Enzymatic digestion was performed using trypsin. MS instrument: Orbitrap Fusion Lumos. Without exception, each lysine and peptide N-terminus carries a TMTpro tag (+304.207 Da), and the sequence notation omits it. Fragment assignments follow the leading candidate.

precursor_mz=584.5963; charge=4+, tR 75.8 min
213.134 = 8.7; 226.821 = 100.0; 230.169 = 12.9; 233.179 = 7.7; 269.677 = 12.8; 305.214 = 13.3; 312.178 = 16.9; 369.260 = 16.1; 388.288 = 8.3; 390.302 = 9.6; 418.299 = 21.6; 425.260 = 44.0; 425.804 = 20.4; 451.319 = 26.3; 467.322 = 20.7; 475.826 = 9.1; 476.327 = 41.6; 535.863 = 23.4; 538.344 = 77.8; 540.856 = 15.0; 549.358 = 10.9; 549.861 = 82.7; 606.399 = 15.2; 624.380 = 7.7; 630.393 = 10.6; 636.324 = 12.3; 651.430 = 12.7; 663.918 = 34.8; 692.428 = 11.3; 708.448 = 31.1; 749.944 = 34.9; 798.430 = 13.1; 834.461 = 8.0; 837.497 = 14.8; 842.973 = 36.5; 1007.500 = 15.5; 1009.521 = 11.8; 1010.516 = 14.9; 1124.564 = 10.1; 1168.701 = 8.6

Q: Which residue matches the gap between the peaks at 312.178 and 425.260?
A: The gap comes to 113.082. The residue that fits is leucine or isoleucine (L/I), residue mass 113.084.

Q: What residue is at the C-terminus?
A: It is arginine (R).

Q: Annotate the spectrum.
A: 549.861 [b4++], 538.344 [y4], 425.260 [y3], 476.327 [b3++], 842.973 [b10++], 749.944 [b8++], 663.918 [b6++], 708.448 [y6], 467.322 [b3-H2O++], 425.804 [b2++], 312.178 [y2], 369.260 [b1++], 606.399 [b5++], 540.856 [b4-H2O++], 837.497 [y7], 305.214 [cleaved tag], 269.677 [y4++], 651.430 [y5], 692.428 [b7++], 1124.564 [y10], 213.134 [y3++], 834.461 [b10-NH3++]

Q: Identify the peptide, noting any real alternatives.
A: KITFIDGDEGILLHR
Confidence: 0.99

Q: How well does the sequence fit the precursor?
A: From the calculated m/z, 584.5962, an error of +0.2 ppm follows.